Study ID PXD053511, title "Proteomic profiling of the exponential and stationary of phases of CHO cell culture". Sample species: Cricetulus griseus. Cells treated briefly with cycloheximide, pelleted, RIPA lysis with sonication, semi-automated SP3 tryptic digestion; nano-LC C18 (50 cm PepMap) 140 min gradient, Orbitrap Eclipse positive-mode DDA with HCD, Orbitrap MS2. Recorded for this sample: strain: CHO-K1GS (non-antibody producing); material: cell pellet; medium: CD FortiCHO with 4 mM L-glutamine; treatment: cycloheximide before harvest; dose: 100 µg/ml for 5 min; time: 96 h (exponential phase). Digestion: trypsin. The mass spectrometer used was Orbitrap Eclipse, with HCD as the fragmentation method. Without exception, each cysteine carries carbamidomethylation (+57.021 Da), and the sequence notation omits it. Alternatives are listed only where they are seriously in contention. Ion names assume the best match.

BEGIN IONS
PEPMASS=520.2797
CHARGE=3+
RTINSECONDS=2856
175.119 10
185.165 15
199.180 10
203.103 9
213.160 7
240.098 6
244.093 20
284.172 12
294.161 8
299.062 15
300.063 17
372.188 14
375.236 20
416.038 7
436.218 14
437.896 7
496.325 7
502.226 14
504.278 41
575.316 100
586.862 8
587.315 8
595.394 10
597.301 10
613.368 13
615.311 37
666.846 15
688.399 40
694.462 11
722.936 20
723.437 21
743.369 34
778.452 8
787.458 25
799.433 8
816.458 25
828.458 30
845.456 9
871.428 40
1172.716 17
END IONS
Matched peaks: 175.119 -> y1, 372.188 -> b6 2+, 375.236 -> y3, 436.218 -> b7 2+, 502.226 -> b4, 504.278 -> y4, 575.316 -> y5, 587.315 -> a5, 597.301 -> b5-H2O, 615.311 -> b5, 688.399 -> y6, 743.369 -> b6, 799.433 -> y7-NH3, 816.458 -> y7, 871.428 -> b7
Proposed sequence: ERESLQQLAEVTR 99%
Modifications: none; Theoretical neutral mass: 1557.8111 Da; Bond coverage: 8 of 12; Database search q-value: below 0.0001; Order taken from the database: E1-S4, V11-T12
Probable second peptide in the scan: GAGDAMESGKPGPVQVVLVHK, 4+, precursor 519.78. Ions: 284.172 -> y2, 496.325 -> y4, 595.394 -> y5, 694.462 -> y6, 1172.716 -> y11